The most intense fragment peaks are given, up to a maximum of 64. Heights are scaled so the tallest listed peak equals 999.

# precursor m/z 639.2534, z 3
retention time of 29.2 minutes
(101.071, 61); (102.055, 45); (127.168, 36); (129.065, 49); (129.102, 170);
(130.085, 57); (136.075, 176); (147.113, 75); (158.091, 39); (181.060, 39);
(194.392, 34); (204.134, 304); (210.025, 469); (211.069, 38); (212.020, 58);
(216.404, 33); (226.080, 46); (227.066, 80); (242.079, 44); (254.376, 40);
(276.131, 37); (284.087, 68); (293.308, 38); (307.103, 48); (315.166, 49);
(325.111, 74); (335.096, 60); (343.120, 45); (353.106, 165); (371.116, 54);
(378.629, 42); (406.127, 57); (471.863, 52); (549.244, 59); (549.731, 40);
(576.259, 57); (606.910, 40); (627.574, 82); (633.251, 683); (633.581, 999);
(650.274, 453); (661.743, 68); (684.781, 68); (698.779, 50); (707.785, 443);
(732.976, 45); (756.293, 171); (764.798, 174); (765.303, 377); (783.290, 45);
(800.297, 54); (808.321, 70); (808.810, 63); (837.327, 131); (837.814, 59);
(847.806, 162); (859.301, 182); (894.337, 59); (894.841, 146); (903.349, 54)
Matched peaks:
ion	m/z
a1	101.071
Imm-E	102.055
y1-H2O	129.102
y1-NH3	130.085
Imm-Y	136.075
y1	147.113
y2	204.134
b2-H2O	226.080
b2-NH3	227.066
b3-NH3	284.087
y3-H2O	315.166
b4-NH3	371.116
y9++	549.244
y5	576.259
prec-H2O+++	633.251
prec-NH3+++	633.581
y11++	650.274
b12-H2O++	661.743
y12-H2O++	698.779
y12++	707.785
y13-NH3++	756.293
y13++	764.798
b14-H2O++	783.290
y14++	808.321
b15-H2O++	847.806
y16++	894.337
Possible sequences: {"QN(+0.98)GSNDSDRYSDNEEGK": "probable, 90%", "QNGSN(+0.98)DSDRYSDNEEGK": "outside chance, 10%"}
PTMs: deamidation on N2 | Monoisotopic mass: 1914.7464 Da | Error: -4.2 ppm | Intensity explained: 62% | Protein match: Lamina-associated polypeptide 2, isoform alpha (TMPO, P42166) | Measured neutral mass: 1914.738 Da | Residues the ladder does not order: N2-G3, S7-D8, R9-D12, N13-E15

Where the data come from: Sampled organism(s): Homo sapiens. Experimental condition: material: colorectal tissue, microdissected cells (FFPE); clinical group: cancer. Digestion of the proteins employed trypsin. Peptides were fragmented with HCD.